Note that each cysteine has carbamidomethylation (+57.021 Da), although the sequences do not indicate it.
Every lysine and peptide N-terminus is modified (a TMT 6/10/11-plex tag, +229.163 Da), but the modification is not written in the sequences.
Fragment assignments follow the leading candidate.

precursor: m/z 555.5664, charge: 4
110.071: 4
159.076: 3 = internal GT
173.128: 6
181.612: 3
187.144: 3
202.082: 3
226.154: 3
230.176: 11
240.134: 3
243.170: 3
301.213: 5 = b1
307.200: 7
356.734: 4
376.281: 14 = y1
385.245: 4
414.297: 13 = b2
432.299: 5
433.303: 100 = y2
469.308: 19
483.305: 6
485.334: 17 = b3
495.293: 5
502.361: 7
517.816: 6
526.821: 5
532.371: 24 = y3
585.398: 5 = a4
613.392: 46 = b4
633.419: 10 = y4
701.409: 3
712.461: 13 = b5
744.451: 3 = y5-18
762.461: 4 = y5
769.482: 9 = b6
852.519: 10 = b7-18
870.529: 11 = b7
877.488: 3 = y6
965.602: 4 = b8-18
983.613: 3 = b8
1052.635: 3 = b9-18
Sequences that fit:
- AIAQVGTISANSDETVGK (99%)
Modified residues: only the fixed ones
Theoretical neutral mass: 2218.2211 Da
Bond coverage: 14 of 17
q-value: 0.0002
From protein: Chaperonin GroEL (groEL, P0A6F7)
Location: 143-160
Organism: Escherichia coli
Neutral mass: 2218.236 Da
Residues whose order the peaks leave open: S9-S12

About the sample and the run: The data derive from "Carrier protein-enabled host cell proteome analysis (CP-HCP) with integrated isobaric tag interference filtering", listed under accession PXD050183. Material from Escherichia coli was analysed. Conditions of this sample: strain: DH5-alpha; material: cell lysate digest; medium: LB broth. For digestion, trypsin was used. MS instrument: Orbitrap Fusion | fragmentation: HCD.